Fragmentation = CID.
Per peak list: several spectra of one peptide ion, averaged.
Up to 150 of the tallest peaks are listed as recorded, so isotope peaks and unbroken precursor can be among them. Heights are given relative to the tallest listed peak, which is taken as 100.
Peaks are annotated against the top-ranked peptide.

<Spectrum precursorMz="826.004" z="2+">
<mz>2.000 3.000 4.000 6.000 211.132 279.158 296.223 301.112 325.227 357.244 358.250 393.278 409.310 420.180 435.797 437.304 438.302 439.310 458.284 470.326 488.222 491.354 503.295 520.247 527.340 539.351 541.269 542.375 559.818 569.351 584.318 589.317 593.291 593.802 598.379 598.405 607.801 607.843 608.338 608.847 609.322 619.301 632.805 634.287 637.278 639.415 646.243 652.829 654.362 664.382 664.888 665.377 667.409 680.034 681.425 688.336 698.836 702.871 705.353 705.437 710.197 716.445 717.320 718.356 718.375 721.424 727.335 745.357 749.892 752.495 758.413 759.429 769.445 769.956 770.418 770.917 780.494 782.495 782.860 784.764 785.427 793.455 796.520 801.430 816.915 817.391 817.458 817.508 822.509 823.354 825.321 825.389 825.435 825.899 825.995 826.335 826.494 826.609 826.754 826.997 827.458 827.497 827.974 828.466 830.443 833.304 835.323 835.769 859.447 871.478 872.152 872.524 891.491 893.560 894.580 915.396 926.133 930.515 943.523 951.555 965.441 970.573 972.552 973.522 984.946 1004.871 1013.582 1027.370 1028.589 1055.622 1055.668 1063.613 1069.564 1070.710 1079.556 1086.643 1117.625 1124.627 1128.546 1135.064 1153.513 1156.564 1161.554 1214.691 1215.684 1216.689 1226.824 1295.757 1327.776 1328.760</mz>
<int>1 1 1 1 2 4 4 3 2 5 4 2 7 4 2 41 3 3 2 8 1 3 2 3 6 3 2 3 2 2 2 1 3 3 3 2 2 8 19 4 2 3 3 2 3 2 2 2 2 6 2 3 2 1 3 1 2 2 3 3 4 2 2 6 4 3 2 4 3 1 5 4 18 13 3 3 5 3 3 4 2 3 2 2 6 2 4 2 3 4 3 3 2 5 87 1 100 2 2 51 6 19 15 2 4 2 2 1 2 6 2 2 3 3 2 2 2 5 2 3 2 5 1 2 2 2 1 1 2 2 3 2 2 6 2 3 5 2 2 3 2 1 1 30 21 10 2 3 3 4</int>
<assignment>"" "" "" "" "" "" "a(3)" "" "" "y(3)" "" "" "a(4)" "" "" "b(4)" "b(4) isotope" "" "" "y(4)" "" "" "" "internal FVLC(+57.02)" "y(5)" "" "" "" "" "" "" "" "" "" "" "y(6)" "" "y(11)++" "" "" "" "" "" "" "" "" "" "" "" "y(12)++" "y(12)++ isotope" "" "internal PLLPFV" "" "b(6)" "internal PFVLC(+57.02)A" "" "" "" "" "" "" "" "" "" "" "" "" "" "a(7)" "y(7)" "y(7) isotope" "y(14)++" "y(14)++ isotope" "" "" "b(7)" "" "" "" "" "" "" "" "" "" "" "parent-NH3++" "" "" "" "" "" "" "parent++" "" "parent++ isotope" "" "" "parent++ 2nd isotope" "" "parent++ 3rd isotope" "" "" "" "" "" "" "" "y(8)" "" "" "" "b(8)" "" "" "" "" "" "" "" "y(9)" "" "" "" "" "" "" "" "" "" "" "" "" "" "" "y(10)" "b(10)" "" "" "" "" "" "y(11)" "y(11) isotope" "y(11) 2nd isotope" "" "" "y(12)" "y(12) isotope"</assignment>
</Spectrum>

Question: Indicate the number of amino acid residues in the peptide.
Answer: Residues: 15.

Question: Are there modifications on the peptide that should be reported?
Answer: Yes. Present: carbamidomethylation on C9.

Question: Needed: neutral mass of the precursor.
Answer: Result 1649.993 Da; calc: (m/z − 1.00728) × 2.

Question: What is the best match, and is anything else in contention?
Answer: LPLLPFVLC(+57.02)AGLPIK
Confidence: very high

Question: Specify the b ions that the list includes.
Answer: b4, b6, b7, b8 and b10.

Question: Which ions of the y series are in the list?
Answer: y3, y4, y5, y6, y7, y8, y9, y10, y11, y12 and y14.

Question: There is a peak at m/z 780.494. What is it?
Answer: The peak at m/z 780.494 is the ion b(7), which here means the first 7 residues (LPLLPFV), charge 1+.